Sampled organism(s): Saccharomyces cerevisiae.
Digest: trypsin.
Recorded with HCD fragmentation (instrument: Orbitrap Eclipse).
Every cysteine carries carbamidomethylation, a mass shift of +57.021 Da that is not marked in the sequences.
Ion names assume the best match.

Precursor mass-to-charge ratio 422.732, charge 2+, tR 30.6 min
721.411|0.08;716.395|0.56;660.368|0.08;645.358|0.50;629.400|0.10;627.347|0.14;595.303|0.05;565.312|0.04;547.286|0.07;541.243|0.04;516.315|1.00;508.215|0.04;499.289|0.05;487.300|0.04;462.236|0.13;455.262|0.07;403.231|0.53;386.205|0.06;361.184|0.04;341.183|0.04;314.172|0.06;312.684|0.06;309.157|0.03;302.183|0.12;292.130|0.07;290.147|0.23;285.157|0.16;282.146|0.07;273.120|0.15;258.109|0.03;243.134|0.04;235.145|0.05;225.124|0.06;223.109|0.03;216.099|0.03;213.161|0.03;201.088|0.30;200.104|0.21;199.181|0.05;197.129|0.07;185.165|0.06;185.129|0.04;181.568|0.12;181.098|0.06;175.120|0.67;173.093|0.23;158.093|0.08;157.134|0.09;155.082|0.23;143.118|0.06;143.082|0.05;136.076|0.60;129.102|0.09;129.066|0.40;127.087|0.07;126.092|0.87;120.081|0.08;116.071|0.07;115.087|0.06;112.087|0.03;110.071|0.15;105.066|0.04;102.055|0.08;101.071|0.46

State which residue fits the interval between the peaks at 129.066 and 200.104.
Observed difference: 71.038. Matching residue: alanine (A). Residue mass: 71.037.

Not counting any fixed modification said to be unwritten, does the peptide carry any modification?
No.

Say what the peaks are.
175.120 is y1; 290.147 is y2; 403.231 is y3; 516.315 is y4; 645.358 is y5; 716.395 is y6; 129.066 is b2; 200.104 is b3; 158.093 is y1-NH3; 273.120 is y2-NH3; 386.205 is y3-NH3; 499.289 is y4-NH3; 627.347 is y5-H2O; 101.071 is a2; 115.087 is int AA-CO; 143.082 is int AA; 173.093 is int AE-CO; 201.088 is int AE; 225.124 is int EL-H2O; 243.134 is int EL; 314.172 is int AEL; 102.055 is E immonium; 112.087 is R-NH3 immonium

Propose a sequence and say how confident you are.
#1 GAAELLDR, secure, 99%

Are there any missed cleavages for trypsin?
No, none.

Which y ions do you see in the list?
y1, y2, y3, y4, y5 and y6.

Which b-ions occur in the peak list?
b2 and b3.